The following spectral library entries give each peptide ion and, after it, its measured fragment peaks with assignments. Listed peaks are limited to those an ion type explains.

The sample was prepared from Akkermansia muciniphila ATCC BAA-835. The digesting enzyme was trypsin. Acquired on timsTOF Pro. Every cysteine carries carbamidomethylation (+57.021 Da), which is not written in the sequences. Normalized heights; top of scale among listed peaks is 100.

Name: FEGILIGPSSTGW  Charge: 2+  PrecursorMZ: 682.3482
• 249.123=6 (a2)
• 262.118=4 (y2)
• 316.125=3 (b3-H2O)
• 329.144=4 (GPSS internal)
• 334.141=17 (b3)
• 413.236=5 (EGIL internal)
• 419.224=14 (a4)
• 447.221=33 (b4)
• 450.198=7 (y4)
• 532.310=24 (a5)
• 560.307=38 (b5)
• 616.273=3 (y6-H2O)
• 634.278=21 (y6)
• 645.390=17 (a6)
• 673.298=9 (y7-H2O)
• 673.389=38 (b6)
• 691.303=100 (y7)
• 804.384=26 (y8)
• 917.457=8 (y9)
• 1102.568=4 (b11)
Probability: 99%